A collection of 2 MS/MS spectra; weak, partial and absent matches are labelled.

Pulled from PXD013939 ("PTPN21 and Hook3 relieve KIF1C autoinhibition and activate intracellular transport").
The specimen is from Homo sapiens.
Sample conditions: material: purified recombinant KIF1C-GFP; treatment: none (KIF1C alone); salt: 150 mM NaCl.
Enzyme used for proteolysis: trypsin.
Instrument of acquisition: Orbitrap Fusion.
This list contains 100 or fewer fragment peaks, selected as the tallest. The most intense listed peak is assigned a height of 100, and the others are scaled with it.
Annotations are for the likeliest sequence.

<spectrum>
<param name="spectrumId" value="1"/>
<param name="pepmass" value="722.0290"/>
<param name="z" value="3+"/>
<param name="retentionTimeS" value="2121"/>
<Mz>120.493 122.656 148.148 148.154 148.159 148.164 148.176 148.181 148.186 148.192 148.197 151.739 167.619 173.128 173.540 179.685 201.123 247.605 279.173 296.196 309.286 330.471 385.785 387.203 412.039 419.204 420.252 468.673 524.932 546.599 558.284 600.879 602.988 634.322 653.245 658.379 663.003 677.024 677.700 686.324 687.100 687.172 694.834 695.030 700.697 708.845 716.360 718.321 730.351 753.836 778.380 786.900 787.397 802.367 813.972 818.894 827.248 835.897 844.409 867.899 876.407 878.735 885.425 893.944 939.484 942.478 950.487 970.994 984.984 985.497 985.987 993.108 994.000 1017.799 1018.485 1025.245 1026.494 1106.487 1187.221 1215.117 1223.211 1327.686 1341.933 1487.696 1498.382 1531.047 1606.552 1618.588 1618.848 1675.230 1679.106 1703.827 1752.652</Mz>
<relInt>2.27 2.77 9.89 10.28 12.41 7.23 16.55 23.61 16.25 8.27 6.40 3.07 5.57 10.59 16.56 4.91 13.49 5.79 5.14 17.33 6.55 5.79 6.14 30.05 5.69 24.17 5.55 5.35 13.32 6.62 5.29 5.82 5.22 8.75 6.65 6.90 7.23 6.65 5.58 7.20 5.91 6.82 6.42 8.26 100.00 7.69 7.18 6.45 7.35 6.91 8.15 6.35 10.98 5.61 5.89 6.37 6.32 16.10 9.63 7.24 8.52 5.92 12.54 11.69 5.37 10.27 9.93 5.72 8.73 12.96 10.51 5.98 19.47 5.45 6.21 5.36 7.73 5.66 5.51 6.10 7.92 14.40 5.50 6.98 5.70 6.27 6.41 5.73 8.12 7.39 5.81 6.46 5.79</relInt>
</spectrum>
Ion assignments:
419.204	y8 2+
818.894	y16 2+
876.407	y17 2+ +D
201.123	b2 +IS
1327.686	b13
387.203	y8-CH4SO 2+
718.321	y14-NH3 2+
753.836	y15-NH3 2+
786.900	y16-CH4SO 2+
844.409	y17-CH4SO 2+
867.899	y17-NH3 2+
296.196	b3-H2O
173.128	a2
700.697	prec-CH4SO 3+
716.360	prec-NH3 3+
787.397	y16-CH4SO 2+ isotope
Top candidate: ISLVDLAGSERADSSGARGM(ox)R, 0.60

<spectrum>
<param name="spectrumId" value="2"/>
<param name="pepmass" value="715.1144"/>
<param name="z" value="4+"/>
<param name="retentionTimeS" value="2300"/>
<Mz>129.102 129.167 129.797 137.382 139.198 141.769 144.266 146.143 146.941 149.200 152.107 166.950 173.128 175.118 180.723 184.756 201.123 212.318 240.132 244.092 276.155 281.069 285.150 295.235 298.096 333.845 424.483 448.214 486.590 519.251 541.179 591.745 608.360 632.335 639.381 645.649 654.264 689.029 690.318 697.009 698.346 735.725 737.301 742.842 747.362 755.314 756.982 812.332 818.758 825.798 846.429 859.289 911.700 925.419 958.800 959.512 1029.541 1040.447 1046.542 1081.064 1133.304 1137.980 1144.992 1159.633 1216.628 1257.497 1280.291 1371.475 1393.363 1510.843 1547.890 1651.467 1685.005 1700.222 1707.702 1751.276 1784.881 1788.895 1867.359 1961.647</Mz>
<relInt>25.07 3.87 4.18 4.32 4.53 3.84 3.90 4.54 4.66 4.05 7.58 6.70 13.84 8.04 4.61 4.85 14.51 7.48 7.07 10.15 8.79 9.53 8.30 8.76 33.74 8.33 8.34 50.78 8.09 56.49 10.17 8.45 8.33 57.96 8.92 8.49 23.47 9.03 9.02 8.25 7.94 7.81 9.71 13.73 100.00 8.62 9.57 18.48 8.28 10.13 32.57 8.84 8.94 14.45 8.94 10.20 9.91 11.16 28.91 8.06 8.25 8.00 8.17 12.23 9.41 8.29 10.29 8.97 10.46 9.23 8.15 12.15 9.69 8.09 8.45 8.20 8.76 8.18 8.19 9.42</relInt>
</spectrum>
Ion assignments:
175.118	y1 +R
448.214	y4 +GSE
519.251	y5 +A
632.335	y6 +L
747.362	y7 +D
846.429	y8 +V
959.512	y9 +L
1046.542	y10 +S
1159.633	y11 +I
298.096	b2 +C(cam)H
541.179	b4 +DQ
654.264	b5 +L
755.314	b6 +T
812.332	b7 +G
925.419	b8 +L
1040.447	b9 +D
737.301	b6-H2O
173.128	int IS-CO
201.123	int IS
244.092	int DQ
Top candidate: C(cam)HDQLTGLDSEKVSKISLVDLAGSER, 0.99